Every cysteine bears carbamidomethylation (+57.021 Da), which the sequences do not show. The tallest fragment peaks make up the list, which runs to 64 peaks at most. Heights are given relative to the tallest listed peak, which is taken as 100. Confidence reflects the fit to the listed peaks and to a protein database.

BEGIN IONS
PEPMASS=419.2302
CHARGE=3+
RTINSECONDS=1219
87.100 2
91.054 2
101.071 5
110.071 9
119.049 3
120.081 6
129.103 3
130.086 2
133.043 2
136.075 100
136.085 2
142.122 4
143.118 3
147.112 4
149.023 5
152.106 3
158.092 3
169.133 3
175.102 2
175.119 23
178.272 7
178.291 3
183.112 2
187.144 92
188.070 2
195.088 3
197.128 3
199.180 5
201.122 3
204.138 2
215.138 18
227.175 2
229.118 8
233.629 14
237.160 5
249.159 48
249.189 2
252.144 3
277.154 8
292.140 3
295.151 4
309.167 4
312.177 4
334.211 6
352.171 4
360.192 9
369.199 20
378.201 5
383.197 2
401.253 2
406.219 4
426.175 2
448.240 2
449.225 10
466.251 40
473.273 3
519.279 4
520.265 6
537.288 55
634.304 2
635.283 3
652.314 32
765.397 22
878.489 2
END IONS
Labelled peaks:
175.119 → y1
312.177 → y2
369.199 → y3
466.251 → y4
233.629 → y4^2
537.288 → y5
652.314 → y6
765.397 → y7
878.489 → y8
277.154 → b2
378.201 → b3
158.092 → y1-NH3
295.151 → y2-NH3
352.171 → y3-NH3
448.240 → y4-H2O
449.225 → y4-NH3
520.265 → y5-NH3
634.304 → y6-H2O
635.283 → y6-NH3
360.192 → b3-H2O
473.273 → b4-H2O
249.159 → a2
187.144 → int IT-CO
195.088 → int GH
197.128 → int IT-H2O
199.180 → int II-CO
201.122 → int ID-CO
215.138 → int IT
227.175 → int II
229.118 → int ID
292.140 → int PGH
110.071 → immonium H
136.075 → immonium Y
Best match: YITIIDAPGHR
ID confidence: confident, 99%
PTMs: none
Backbone bonds with an ion: 9 of 10
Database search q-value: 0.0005
Organism: Homo sapiens
Observed mass: 1254.669 Da
Termini: one end was not made by the enzyme

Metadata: The sample comes from Homo sapiens. Conditions of this sample: material: conditioned medium; strain: leader subpopulation. Protein cleavage by trypsin. MS instrument: Thermo Orbitrap Fusion Lumos Tribrid | fragmentation: HCD.